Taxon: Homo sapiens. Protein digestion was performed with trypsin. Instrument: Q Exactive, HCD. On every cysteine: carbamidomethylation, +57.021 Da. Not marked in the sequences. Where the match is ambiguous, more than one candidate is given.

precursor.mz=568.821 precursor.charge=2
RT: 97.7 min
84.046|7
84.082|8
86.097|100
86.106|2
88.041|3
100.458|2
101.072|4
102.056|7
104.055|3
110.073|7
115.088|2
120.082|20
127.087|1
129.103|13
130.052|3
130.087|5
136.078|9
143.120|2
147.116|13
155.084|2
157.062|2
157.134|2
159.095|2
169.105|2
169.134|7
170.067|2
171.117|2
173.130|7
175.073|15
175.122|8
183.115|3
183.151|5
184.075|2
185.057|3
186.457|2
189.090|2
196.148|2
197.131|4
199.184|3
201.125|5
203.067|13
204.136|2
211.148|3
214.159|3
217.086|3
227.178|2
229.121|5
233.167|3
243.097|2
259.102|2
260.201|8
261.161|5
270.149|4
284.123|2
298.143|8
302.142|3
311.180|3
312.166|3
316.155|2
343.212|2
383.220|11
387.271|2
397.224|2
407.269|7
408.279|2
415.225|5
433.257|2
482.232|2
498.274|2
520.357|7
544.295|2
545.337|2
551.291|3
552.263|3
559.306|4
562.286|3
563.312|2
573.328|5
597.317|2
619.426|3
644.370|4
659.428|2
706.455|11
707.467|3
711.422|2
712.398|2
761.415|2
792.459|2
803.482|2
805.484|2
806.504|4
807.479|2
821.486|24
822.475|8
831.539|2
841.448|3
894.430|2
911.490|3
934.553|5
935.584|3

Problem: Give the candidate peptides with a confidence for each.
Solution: DSLDSVLFLK, 99%

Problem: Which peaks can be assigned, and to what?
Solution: 86.097 immonium L/I, 821.486 y7, 120.082 immonium F, 175.073 a2, 129.103 y1-H2O, 147.116 y1, 203.067 b2, 706.455 y6, 260.201 y2, 84.082 immonium K-NH3, 298.143 b3-H2O, 173.130 int. SL-CO, 407.269 y3, 520.357 y4, 934.553 y8, 415.225 int. LDSV, 201.125 int. SL, 130.087 y1-NH3, 229.121 int. LD, 261.161 int. LF, 185.057 b2-H2O, 619.426 y5, 88.041 a1, 233.167 int. LF-CO, 183.115 int. SL-H2O, 803.482 y7-H2O, 316.155 b3

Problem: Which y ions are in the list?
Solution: y1, y2, y3, y4, y5, y6, y7 and y8.